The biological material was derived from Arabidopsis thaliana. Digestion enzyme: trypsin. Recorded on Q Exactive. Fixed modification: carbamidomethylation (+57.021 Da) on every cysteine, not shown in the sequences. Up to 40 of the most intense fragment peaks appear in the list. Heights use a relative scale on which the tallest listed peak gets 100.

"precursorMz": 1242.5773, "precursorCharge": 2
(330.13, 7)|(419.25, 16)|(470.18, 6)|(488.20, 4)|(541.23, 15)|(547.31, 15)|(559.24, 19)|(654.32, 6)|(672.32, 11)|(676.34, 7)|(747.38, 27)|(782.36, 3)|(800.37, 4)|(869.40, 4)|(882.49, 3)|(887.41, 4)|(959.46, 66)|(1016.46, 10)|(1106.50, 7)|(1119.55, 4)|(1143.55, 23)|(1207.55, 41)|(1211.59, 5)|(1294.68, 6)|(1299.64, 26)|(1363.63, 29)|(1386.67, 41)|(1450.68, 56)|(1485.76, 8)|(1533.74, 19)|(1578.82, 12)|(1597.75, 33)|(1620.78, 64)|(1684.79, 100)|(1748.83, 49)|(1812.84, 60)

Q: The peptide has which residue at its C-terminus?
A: R, that is, arginine.

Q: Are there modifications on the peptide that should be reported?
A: Yes. Modification(s): oxidation on M15 and deamidation on N17.

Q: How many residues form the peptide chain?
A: 23 residues in total.

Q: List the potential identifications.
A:
1. SAAEEALQSFSGVTM[Oxidation]PN[Deamidated]AEQPFR: very high

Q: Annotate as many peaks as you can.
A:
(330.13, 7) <int AEE>|(419.25, 16) <unknown>|(470.18, 6) <b5-H2O>|(488.20, 4) <b5>|(541.23, 15) <b6-H2O>|(547.31, 15) <y4>|(559.24, 19) <b6>|(654.32, 6) <b7-H2O>|(672.32, 11) <b7>|(676.34, 7) <y5>|(747.38, 27) <y6>|(782.36, 3) <b8-H2O>|(800.37, 4) <b8>|(869.40, 4) <b9-H2O>|(882.49, 3) <unknown>|(887.41, 4) <b9>|(959.46, 66) <y8>|(1016.46, 10) <b10-H2O>|(1106.50, 7) <y9>|(1119.55, 4) <unknown>|(1143.55, 23) <y10-CH4SO>|(1207.55, 41) <y10>|(1211.59, 5) <unknown>|(1294.68, 6) <unknown>|(1299.64, 26) <y12-CH4SO>|(1363.63, 29) <y12>|(1386.67, 41) <y13-CH4SO>|(1450.68, 56) <y13>|(1485.76, 8) <unknown>|(1533.74, 19) <y14-CH4SO>|(1578.82, 12) <unknown>|(1597.75, 33) <y14>|(1620.78, 64) <y15-CH4SO>|(1684.79, 100) <y15>|(1748.83, 49) <y16-CH4SO>|(1812.84, 60) <y16>

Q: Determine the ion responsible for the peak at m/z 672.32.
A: m/z 672.32 = b7; the first 7 residues (SAAEEAL), charge 1+.

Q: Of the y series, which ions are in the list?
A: y4, y5, y6, y8, y9, y10, y12, y13, y14, y15 and y16.

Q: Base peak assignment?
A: The peak at m/z 1684.79 comes from y15, that is, the last 15 residues (SFSGVTMPNAEQPFR), charge 1+.

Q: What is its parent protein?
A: Polyadenylate-binding protein RBP47A (RBP47A, F4I3B3), residues 171 to 193; the same sequence is also encoded elsewhere (other genes: 3).